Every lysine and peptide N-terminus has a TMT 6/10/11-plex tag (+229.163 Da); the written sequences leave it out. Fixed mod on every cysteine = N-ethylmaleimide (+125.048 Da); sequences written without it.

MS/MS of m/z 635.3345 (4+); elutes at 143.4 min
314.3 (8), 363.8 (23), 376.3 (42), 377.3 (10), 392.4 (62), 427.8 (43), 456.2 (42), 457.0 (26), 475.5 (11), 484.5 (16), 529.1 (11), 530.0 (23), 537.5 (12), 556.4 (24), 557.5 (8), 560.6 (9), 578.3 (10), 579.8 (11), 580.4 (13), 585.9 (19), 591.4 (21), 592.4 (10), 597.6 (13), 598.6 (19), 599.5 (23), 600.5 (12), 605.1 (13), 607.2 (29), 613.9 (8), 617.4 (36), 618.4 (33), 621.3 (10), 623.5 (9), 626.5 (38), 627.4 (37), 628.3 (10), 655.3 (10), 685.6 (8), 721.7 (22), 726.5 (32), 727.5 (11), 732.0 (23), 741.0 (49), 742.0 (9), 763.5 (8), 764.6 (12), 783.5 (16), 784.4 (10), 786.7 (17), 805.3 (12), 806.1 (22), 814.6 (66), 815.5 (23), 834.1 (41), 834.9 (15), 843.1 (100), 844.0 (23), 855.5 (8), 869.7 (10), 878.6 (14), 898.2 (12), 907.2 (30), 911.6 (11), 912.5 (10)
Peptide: NIVAVGAGFCDGLGFGDNTK (prob. 0.99)
Molecular formula: C107[13C]8H178N26[15N]2O34S
Precursor mass error: +3.9 ppm
From protein: Glycerol-3-phosphate dehydrogenase [NAD(+)], cytoplasmic (Gpd1, P13707)
Measured neutral mass: 2537.309 Da
Peak labels:
- y1, 376.3
- y1 iso1, 377.3
- b3, 556.4
- b3 iso1, 557.5
- y3, 591.4
- y3 iso1, 592.4
- b5, 726.5
- b5 iso1, 727.5
- y11²⁺, 741.0
- y5, 763.5
- b6, 783.5
- b6 iso1, 784.4
- b13²⁺, 786.7
- y12²⁺, 814.6
- y13²⁺, 843.1
- y14²⁺, 878.6
- y15²⁺, 907.2
- b8, 911.6

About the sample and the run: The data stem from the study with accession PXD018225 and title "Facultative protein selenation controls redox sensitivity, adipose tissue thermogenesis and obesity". Source species: Mus musculus. The proteins were cleaved with trypsin. Instrument: LTQ Orbitrap Velos, CID. Fragment m/z values are accurate only to about 0.5.